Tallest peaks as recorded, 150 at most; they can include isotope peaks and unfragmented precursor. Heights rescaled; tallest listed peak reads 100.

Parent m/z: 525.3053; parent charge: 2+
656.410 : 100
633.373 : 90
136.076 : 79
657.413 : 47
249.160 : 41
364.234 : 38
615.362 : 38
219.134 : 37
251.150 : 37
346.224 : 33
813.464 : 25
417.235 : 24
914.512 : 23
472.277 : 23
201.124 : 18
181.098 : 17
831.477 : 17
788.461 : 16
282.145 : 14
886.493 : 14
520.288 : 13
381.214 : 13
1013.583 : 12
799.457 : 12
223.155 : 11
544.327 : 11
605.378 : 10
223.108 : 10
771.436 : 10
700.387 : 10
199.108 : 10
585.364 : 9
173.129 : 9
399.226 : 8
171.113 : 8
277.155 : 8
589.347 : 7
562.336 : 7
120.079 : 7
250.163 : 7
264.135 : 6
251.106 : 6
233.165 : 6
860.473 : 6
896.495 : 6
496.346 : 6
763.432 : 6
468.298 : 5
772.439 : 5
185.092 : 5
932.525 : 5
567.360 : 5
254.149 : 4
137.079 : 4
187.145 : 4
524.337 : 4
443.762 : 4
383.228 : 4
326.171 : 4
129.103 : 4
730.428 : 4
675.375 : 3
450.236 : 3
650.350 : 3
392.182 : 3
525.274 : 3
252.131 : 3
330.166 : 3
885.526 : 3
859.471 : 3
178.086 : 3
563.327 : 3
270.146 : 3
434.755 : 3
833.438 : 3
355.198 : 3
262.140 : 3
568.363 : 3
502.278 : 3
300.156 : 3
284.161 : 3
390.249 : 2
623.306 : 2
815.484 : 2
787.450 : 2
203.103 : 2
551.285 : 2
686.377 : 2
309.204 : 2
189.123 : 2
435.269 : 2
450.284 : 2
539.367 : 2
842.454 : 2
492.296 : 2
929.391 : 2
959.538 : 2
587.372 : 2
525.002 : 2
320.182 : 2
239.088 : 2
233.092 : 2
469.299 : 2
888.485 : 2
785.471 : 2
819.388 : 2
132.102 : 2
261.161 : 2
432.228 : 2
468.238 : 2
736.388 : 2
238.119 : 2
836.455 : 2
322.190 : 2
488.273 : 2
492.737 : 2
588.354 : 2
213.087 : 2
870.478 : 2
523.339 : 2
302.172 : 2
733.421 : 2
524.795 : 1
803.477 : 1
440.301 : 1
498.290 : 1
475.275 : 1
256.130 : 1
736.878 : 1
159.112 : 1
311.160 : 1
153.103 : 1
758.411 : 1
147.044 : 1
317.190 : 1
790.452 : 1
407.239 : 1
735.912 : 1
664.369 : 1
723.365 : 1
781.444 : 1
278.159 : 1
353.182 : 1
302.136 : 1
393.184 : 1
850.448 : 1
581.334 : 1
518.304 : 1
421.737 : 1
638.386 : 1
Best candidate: HLLPTAPTTV - high, 99%
Molecular formula: C48H80N12O14 | Precursor error: +4.1 ppm | Share of listed intensity explained: 44% | Bond coverage: 7 of 9 | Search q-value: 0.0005 | Protein match: Activating transcription factor 7-interacting protein 1 (ATF7IP, Q6VMQ6) | Position in protein: 1028-1037 | Species: Homo sapiens | Measured neutral mass: 1048.596 Da | Residues whose order the peaks leave open: H1-L2, P4-T5
What each peak is:
| m/z | ion |
|---|---|
| 219.134 | y2 +TV |
| 320.182 | y3 +T |
| 417.235 | y4 +P |
| 488.273 | y5 +A |
| 686.377 | y7 +PT |
| 799.457 | y8 +L |
| 251.150 | b2 +HL |
| 364.234 | b3 +L |
| 562.336 | b5 +PT |
| 633.373 | b6 +A |
| 317.190 | b6(2+) |
| 730.428 | b7 +P |
| 831.477 | b8 +T |
| 932.525 | b9 +T |
| 201.124 | y2-H2O |
| 302.172 | y3-H2O |
| 399.226 | y4-H2O |
| 781.444 | y8-H2O |
| 346.224 | b3-H2O |
| 544.327 | b5-H2O |
| 615.362 | b6-H2O |
| 813.464 | b8-H2O |
| 407.239 | b8-H2O(2+) |
| 914.512 | b9-H2O |
| 223.155 | a2 |
| 605.378 | a6 |
| 803.477 | a8 |
| 171.113 | PT-CO internal |
| 181.098 | PT-H2O internal |
| 185.092 | TT-H2O internal |
| 199.108 | PT internal |
| 203.103 | TT internal |
| 270.146 | PTA internal |
| 282.145 | PTT-H2O internal |
| 300.156 | PTT internal |
| 383.228 | LPTA internal |
Another precursor seems to contribute: YLDPRITVA, charge 2, m/z 524.29; its peaks: y2 189.123, b2 277.155, b3 392.182, y6 656.410, y7 771.436, b7 859.471

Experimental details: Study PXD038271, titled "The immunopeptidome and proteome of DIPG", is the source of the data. The material is from Homo sapiens. Immunopeptidomics of patient-derived diffuse intrinsic pontine glioma (DIPG) cell lines to find HLA class I-presented peptide targets for immunotherapy. Four HLA-A*02:01-positive cell lines were lysed and HLA complexes captured sequentially, first with the anti-HLA-A2 antibody BB7.2, then with the pan class I antibody W6/32, giving one run per antibody per line. Sample conditions: strain: SU-DIPG35; material: cultured cells; health: diffuse intrinsic pontine glioma; medium: tumor stem medium; extract: HLA-A2 peptide pull-down (BB7.2); method: Q Exactive Plus, nanoLC-MS/MS DDA. Peptides analyzed as is, no protease digest.